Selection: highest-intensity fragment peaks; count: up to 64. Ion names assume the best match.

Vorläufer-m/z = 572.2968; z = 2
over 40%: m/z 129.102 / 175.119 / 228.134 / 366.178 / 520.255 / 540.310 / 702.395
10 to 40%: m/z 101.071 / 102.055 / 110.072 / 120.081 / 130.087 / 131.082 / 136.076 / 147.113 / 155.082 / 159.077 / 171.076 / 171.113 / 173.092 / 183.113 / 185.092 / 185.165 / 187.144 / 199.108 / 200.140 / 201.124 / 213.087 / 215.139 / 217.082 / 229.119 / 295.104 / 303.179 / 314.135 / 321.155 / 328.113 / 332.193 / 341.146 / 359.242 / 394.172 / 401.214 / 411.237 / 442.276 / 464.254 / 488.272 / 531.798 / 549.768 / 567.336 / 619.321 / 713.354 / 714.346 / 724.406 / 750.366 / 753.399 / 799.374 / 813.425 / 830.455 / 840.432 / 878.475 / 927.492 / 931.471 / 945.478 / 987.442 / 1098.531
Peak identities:
y1: 175.119
y4: 442.276
y6: 702.395
y7: 830.455
y8: 945.478
b2: 199.108
b3: 314.135
y7-NH3: 813.425
a2: 171.113
internal-PDQ: 341.146
immonium Q: 101.071
immonium Y: 136.076
Call: TPDQPYPAVR, probability 90%
Chemical formula: C51H78N14O16; Bond coverage: 5 of 9; Neutral mass: 1142.579 Da; Residues whose order the peaks leave open: T1-P2, P5-Y6, P7-V9

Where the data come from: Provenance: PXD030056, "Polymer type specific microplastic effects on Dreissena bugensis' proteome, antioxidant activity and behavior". The biological source of the sample is Dreissena rostriformis bugensis. Conditions of this sample: material: digestive gland. Cleavage enzyme: trypsin. Run on Q Exactive HF-X.